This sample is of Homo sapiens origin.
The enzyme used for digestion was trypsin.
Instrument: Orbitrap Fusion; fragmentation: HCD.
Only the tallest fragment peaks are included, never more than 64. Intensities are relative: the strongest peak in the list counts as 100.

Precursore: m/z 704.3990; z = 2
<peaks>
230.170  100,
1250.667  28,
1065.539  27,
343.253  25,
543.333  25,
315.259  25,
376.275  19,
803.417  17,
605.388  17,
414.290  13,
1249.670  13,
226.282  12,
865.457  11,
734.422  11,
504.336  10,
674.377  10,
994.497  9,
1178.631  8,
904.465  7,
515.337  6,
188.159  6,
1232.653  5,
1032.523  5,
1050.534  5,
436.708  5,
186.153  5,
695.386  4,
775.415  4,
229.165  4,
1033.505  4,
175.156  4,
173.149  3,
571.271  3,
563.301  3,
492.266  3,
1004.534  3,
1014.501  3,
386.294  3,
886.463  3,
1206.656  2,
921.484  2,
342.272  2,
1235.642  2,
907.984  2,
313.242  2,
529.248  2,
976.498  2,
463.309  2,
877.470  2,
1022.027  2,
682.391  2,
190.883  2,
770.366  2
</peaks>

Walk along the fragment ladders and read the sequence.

In neutral form, the 2+ precursor at m/z 704.3990 has a mass of 1406.783 Da.

Beginning at water plus a proton (19.018), read the y ions from the C-terminus:
y1 376.275: +357.257 = K(+229.16)
y2 504.336: +128.061 = Q
y3 605.388: +101.052 = T
y4 734.422: +129.034 = E
y5 865.457: +131.035 = M
y6 994.497: +129.040 = E
y7 1065.539: +71.042 = A
Delta mass, final y ion to intact peptide (MH+): 342.25 = L/I with the terminal +229.16

b series, N-terminal end first, starting from the mass of a proton (1.007):
b1 343.253: +342.246 = L/I with the terminal +229.16
b2 414.290: +71.037 = A
b3 543.333: +129.043 = E
b4 674.377: +131.044 = M
b5 803.417: +129.040 = E
b6 904.465: +101.048 = T
b7 1032.523: +128.058 = Q
Whole peptide (MH+, less water) minus the last b ion: 357.26 = K(+229.16)

Match = (+229.16)-IAEMETQK(+229.16), mass (calc.) = 1406.784 Da. Note that the steps do not separate L from I.

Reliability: secure
Explained peaks:
376.28: y1
504.34: y2
605.39: y3
734.42: y4
865.46: y5
994.50: y6
1065.54: y7
343.25: b1
414.29: b2
543.33: b3
674.38: b4
803.42: b5
904.47: b6
1032.52: b7
976.50: y6-18
886.46: b6-18
1014.50: b7-18
315.26: a1
386.29: a2
515.34: a3
1004.53: a7
695.39: precursor-18^2
230.17: cleaved tag